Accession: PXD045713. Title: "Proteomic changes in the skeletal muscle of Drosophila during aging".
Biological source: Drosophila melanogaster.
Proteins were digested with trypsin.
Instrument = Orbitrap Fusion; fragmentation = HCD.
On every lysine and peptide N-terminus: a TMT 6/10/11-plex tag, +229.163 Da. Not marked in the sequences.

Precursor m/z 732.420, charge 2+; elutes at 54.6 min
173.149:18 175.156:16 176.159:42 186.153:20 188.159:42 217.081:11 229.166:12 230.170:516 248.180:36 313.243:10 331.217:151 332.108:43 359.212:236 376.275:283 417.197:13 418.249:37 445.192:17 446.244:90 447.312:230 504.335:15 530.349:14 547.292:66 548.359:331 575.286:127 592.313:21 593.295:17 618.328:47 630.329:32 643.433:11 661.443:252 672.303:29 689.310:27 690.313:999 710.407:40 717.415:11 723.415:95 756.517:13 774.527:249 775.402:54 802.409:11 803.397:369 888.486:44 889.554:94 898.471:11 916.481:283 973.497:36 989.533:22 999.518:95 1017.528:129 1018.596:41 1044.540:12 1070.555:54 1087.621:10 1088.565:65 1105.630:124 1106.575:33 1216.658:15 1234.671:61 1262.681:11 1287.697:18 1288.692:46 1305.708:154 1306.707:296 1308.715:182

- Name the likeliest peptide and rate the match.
  ESEDILTAK (secure)

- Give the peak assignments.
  {"690.313": "b4+", "230.170": "whole tag", "803.397": "b5+", "548.359": "y3+", "376.275": "y1+", "916.481": "b6+", "661.443": "y4+", "774.527": "y5+", "359.212": "b1+", "447.312": "y2+", "331.217": "a1+", "1017.528": "b7+", "575.286": "b3+", "1105.630": "y8+", "999.518": "b7-H2O+", "723.415": "precursor-H2O++", "889.554": "y6+", "446.244": "b2+", "547.292": "a3+", "1088.565": "b8+", "1070.555": "b8-H2O+", "775.402": "a5+", "888.486": "a6+", "332.108": "SED internal", "1018.596": "y7+", "418.249": "a2+", "672.303": "b4-H2O+", "989.533": "a7+", "445.192": "SEDI internal", "530.349": "y3-H2O+", "756.517": "y5-H2O+", "898.471": "b6-H2O+", "217.081": "SE internal", "643.433": "y4-H2O+", "1087.621": "y8-H2O+"}

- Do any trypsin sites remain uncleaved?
  No missed sites.

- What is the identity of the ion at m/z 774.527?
  m/z 774.527 = y5+; the last 5 residues (ILTAK), charge 1+.